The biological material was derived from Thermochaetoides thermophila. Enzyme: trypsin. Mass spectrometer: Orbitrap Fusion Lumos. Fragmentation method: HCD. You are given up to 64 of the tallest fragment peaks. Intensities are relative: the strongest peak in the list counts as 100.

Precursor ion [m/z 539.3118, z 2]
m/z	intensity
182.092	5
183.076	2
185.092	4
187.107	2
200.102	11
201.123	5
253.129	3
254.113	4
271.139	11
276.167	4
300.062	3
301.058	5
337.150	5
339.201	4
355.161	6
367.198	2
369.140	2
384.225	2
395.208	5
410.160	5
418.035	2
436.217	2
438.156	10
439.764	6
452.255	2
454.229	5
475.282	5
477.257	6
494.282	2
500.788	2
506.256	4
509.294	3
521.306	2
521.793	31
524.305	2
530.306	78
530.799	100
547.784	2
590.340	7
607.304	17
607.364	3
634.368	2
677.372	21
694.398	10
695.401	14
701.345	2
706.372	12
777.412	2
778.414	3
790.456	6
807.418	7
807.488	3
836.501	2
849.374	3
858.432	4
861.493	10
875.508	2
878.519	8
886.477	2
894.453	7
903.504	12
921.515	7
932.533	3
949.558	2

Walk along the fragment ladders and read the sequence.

The precursor at m/z 539.3118, charge 2+, has a neutral mass of 1076.609 Da.

y series, C-terminal residue first, counted from water plus a proton (19.018):
y ion 494.282: +475.264 = unidentified residues
y ion 607.364: +113.082 = L/I
y ion 694.398: +87.034 = S
y ion 807.488: +113.090 = L/I
y ion 878.519: +71.031 = A
y ion 949.558: +71.039 = A
Gap from the last y ion to MH+: 128.06 = Q

Starting from a proton (1.007), the b series reads from the N-terminus:
b2 200.102: +199.095 = tentatively A + Q, order unknown
b3 271.139: +71.037 = A
b4 384.225: +113.086 = L/I
b ion 903.504: +519.279 = unidentified residues
From the last b ion to the whole peptide (MH+ - H2O): 156.10 = R

Given the precursor mass, the b ion at 903.504 and the y ion at 494.282 break bonds that are 319.16 apart: tentatively R + Y, order unknown

Combined: QAALSL[319.16 Da]R. These steps give only the mass of each gap. L is written for L/I.

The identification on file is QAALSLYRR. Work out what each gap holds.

YR weighs 319.164, for the gap of 319.16.
Calculated mass 1076.609 Da; observed 1076.609 Da.

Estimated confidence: 0.99
Annotation: b2-H2O 182.092 | b2-NH3 183.076 | b2 200.102 | int LS 201.123 | b3-H2O 253.129 | b3-NH3 254.113 | b3 271.139 | b4-NH3 367.198 | b4 384.225 | y7++ 439.764 | b8++ 452.255 | b5-NH3 454.229 | y8++ 475.282 | y3-NH3 477.257 | y3 494.282 | prec-H2O++ 530.306 | prec-NH3++ 530.799 | y4-NH3 590.340 | y4 607.364 | y5-NH3 677.372 | y5 694.398 | y6-NH3 790.456 | y6 807.488 | y7-NH3 861.493 | a8 875.508 | y7 878.519 | b8-NH3 886.477 | b8 903.504 | y8-NH3 932.533 | y8 949.558